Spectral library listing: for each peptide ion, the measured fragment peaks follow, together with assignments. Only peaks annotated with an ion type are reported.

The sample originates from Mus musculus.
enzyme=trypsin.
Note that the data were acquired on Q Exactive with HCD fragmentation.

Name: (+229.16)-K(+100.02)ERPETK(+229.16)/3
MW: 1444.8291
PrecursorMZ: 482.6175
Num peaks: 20
102.055 100 imm E
112.087 151 imm R-NH3
230.170 999 intact tag
343.207 58 y4-H2O++
352.212 120 y4++
372.216 306 b3++
376.276 263 y1
421.750 62 y5-NH3++
430.264 159 y5++
458.281 715 b1
476.614 44 p-H2O+++
477.323 490 y2
485.264 119 b5++
494.784 55 y6++
559.329 119 a2
587.324 191 b2
606.367 171 y3
685.407 46 y4-H2O
703.418 596 y4
726.398 139 b3-NH3
Certainty: probable

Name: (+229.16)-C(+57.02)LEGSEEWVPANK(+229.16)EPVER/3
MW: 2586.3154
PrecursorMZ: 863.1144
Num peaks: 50
102.055 141 imm E
112.088 29 imm R-NH3
157.109 27 y1-H2O
158.093 84 y1-NH3
159.092 999 imm W
169.134 62 int VP-CO
175.119 599 y1
197.129 92 int VP
230.171 819 intact tag
241.082 46 int EE-H2O
259.093 51 int EE
287.136 46 y2-NH3
304.162 95 y2
346.125 22 int SEE
362.206 229 a1
390.201 399 b1
475.293 85 a2
483.258 26 y4-NH3
487.308 51 int K(+229.16)E
493.796 30 y6++
500.284 612 y4
503.286 232 b2
586.334 46 y8++
604.334 82 a3
614.318 27 b3-H2O
626.350 52 y9-NH3++
629.325 58 y5
632.328 412 b3
634.862 484 y9++
640.398 93 int PANK(+229.16)
684.395 55 y10++
689.349 177 b4
748.385 57 a5
758.370 104 b5-H2O
769.442 269 int PANK(+229.16)E
776.382 165 b5
841.956 25 y12++
877.428 74 a6
905.425 352 b6
1006.474 107 a7
1034.468 790 b7
1044.524 54 b14++
1100.619 26 y7
1171.663 27 y8
1192.551 73 a8
1220.547 177 b8
1251.699 87 y9-NH3
1268.719 669 y9
1319.614 105 b9
1367.777 67 y10
Certainty: secure